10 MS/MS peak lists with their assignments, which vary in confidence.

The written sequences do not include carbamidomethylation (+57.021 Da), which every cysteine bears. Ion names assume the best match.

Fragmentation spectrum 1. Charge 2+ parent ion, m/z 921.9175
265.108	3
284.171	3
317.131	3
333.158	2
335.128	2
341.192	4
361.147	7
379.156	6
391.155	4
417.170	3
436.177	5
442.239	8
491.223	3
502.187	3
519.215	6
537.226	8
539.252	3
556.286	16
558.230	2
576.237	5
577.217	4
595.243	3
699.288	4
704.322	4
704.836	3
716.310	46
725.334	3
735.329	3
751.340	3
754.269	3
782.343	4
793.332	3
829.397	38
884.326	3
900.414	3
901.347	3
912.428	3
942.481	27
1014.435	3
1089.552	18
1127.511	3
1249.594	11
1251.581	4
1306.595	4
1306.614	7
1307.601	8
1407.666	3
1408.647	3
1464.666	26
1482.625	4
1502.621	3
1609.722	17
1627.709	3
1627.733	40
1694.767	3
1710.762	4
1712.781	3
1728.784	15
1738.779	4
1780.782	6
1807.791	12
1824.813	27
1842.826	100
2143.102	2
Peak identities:
284.171 → y2
341.192 → y3
361.147 → b3-H2O
379.156 → b3
436.177 → b4
442.239 → y4
519.215 → b5-H2O
537.226 → b5
539.252 → y5-NH3
556.286 → y5
576.237 → b6-H2O
577.217 → b6-NH3
699.288 → y6-NH3
704.322 → y12++
716.310 → y6
754.269 → b7
829.397 → y7
884.326 → b8-NH3
901.347 → b8
942.481 → y8
1014.435 → b9
1089.552 → y9
1127.511 → b10
1249.594 → y10
1306.595 → y11
1407.666 → y12
1464.666 → y13
1502.621 → b13
1609.722 → y14-H2O
1627.733 → y14
1710.762 → y15-H2O
1728.784 → y15
1842.826 → parent
Match: NTYGTGCFLLCNTGHK
Confidence: very strong
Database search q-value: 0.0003; From protein: Glycerol kinase (Gk, Q64516); Position in protein: 283-298; Taxon: Mus musculus; Measured neutral mass: 1841.820 Da

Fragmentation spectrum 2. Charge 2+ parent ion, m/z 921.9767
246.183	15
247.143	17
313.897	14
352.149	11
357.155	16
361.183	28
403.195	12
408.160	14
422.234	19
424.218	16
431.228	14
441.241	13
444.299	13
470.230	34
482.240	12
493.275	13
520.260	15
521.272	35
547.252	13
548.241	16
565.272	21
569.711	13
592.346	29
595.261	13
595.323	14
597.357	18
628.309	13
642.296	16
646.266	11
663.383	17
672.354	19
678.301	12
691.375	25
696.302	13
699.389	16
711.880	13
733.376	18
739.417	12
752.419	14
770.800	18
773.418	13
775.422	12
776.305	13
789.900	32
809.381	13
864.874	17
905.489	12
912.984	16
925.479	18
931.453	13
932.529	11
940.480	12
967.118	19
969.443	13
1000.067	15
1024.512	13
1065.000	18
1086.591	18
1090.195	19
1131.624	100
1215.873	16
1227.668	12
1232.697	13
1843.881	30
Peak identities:
247.143 → b2
352.149 → internal SYT
361.183 → b3
424.218 → y3-NH3
441.241 → y3
521.272 → internal PIFY
691.375 → internal PIFYVA
733.376 → y12-NH3++
789.900 → y13-H2O++
809.381 → b7
912.984 → parent-H2O++
1131.624 → y9
Match: FVNSYTPIFYVAFFK
Confidence: strong
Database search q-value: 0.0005; From protein: Anoctamin-1 (Ano1, Q8BHY3); Position in protein: 589-603; Taxon: Mus musculus; Measured neutral mass: 1841.939 Da

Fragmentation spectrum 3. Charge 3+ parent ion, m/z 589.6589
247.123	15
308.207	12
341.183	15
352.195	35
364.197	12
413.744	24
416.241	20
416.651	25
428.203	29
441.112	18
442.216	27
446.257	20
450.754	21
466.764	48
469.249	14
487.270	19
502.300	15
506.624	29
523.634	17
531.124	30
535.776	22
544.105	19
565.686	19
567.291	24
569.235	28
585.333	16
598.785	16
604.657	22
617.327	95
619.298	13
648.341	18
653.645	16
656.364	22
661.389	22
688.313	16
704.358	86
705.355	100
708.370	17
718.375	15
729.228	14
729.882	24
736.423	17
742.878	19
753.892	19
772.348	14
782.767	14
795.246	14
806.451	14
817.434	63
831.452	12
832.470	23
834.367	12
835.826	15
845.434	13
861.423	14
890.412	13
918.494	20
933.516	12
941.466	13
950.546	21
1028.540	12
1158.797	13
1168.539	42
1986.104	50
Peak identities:
352.195 → b3
416.241 → b8-H2O++
466.764 → b9-H2O++
502.300 → y4
617.327 → y5
704.358 → y6
817.434 → y7
918.494 → y8
950.546 → b9
Match: TLHLPVSTTLSDVLDR
Confidence: strong
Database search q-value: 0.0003; From protein: Dual E2 ubiquitin-conjugating enzyme/E3 ubiquitin-protein ligase BIRC6 (Birc6, O88738); Position in protein: 3880-3895; Taxon: Mus musculus; Measured neutral mass: 1765.955 Da

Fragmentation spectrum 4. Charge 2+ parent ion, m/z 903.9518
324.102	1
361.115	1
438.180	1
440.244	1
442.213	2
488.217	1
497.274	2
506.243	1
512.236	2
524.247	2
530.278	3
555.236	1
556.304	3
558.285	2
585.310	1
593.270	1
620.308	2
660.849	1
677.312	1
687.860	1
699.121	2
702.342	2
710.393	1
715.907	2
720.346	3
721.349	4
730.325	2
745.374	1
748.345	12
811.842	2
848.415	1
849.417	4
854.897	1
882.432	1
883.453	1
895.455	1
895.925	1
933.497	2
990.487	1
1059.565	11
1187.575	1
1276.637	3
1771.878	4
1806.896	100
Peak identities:
440.244 → internal PLTQ
506.243 → b5-H2O
524.247 → b5
530.278 → y10++
593.270 → b6-H2O
620.308 → y6
720.346 → a7
730.325 → b7-H2O
748.345 → b7
849.417 → y8
895.455 → parent-NH3++
1059.565 → y10
1187.575 → b11
Match: FATGFSHPLTQSAVMGR
Confidence: strong
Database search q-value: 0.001; From protein: Cytochrome b-245 chaperone 1 (Cybc1, Q3TYS2); Position in protein: 130-146; Taxon: Mus musculus; Measured neutral mass: 1805.889 Da

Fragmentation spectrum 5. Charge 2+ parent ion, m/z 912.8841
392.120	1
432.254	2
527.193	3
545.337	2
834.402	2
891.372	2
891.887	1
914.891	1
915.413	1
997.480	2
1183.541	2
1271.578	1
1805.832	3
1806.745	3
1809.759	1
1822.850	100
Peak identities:
392.120 → b4
432.254 → y4
545.337 → y5
834.402 → y7
997.480 → y8
1183.541 → y10
Match: CSSGYSGEYCEIGLSR
Confidence: strong
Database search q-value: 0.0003; From protein: Low-density lipoprotein receptor-related protein 2 (Lrp2, A2ARV4); Position in protein: 4403-4418; Taxon: Mus musculus; Measured neutral mass: 1823.754 Da

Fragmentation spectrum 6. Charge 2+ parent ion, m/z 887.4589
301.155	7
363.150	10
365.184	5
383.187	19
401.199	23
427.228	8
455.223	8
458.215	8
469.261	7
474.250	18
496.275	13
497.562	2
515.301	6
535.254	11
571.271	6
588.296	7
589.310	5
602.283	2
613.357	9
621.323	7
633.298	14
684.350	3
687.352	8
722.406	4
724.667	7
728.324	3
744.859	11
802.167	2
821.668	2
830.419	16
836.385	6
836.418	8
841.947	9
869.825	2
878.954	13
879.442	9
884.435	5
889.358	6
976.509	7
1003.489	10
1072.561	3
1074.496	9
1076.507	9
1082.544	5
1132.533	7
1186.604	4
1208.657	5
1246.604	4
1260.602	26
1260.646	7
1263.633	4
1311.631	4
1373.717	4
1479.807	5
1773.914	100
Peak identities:
383.187 → b4-H2O
401.199 → b4
474.250 → y4
496.275 → b5-H2O
571.271 → y5-NH3
588.296 → y5
613.357 → b6
687.352 → y12++
878.954 → parent-NH3++
1186.604 → b11
1260.646 → y11
1373.717 → y12
Match: DIATIVADKCVNPETK
Confidence: strong
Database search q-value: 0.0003; From protein: Ribosome maturation protein SBDS (Sbds, P70122); Position in protein: 110-125; Taxon: Mus musculus; Measured neutral mass: 1772.903 Da

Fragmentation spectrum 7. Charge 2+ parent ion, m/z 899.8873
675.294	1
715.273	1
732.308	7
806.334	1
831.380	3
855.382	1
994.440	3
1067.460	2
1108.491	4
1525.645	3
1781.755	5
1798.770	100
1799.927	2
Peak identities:
675.294 → y5
715.273 → y6-NH3
732.308 → y6
831.380 → y7
994.440 → y8
1067.460 → b8
1108.491 → y9
1525.645 → y12
1798.770 → parent
Match: CICKENYVGPNCER
Confidence: strong
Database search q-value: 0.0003; From protein: Laminin subunit alpha-4 (Lama4, P97927); Position in protein: 155-168; Taxon: Mus musculus; Measured neutral mass: 1797.760 Da

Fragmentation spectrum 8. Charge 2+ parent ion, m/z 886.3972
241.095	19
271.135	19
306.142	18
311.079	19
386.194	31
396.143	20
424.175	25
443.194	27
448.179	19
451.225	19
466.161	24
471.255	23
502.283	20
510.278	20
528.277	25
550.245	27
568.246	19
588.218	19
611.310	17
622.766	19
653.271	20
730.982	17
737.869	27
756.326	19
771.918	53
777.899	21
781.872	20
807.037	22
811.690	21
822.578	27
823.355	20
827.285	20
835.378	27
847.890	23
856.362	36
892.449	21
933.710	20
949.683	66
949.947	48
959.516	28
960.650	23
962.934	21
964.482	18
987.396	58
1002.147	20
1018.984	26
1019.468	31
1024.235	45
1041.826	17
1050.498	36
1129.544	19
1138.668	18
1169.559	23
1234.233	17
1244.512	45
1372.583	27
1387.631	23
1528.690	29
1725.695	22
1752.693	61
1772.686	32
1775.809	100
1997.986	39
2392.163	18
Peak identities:
528.277 → b7
622.766 → y9++
987.396 → y7
1244.512 → y9
1372.583 → y11
Match: GLASAGAWACFDEFNR
Confidence: weak
Measured neutral mass: 1770.780 Da

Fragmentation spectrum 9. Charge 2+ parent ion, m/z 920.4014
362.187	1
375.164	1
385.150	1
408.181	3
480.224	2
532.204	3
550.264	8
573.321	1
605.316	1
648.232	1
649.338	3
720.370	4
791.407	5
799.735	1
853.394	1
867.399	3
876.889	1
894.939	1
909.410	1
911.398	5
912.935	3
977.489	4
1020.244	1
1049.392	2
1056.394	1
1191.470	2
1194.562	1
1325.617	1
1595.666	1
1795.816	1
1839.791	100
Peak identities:
385.150 → b4-H2O
532.204 → b5
550.264 → y5
649.338 → y6
720.370 → y7
791.407 → y8
876.889 → y16++
911.398 → parent-H2O++
977.489 → y9
1049.392 → b9
1191.470 → b11
1839.791 → parent
Match: SPSMEDDTWAAVAACTK
Confidence: strong
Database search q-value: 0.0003; From protein: Uncharacterized protein C10orf62 homolog (Q80Y39); Position in protein: 110-126; Taxon: Mus musculus; Measured neutral mass: 1838.788 Da

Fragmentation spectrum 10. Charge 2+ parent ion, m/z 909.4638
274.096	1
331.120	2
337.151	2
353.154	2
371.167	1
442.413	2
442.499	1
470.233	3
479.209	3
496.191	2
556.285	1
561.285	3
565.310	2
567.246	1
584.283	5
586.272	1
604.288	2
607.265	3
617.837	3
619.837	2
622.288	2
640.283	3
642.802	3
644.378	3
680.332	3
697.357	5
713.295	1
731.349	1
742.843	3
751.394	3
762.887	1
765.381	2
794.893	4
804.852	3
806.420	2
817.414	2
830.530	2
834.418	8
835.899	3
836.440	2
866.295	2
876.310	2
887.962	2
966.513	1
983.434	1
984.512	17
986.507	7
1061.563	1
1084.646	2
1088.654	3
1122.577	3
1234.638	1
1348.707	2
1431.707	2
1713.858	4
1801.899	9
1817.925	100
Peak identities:
371.167 → internal QQN
470.233 → b4
556.285 → a5
561.285 → y9++
567.246 → b5-NH3
584.283 → b5
617.837 → y10++
642.802 → b11-H2O++
644.378 → y5
680.332 → b6-NH3
697.357 → b6
806.420 → a7
834.418 → b7
966.513 → y8-H2O
984.512 → y8
1234.638 → y10
1348.707 → y11
1817.925 → parent
Match: NVQQNIHPENQELVR
Confidence: strong
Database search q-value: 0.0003; Measured neutral mass: 1816.913 Da

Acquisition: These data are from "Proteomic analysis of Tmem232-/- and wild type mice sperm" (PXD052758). Species of origin: Mus musculus. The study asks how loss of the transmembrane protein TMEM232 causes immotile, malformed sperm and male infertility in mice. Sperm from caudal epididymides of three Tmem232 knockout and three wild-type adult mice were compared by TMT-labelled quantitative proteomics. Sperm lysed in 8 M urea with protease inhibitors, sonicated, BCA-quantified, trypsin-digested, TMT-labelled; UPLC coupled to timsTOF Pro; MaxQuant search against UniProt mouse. Proteins were proteolysed with trypsin. The instrument was timsTOF Pro. Charge deconvolution was applied to those fragments whose charge was readable.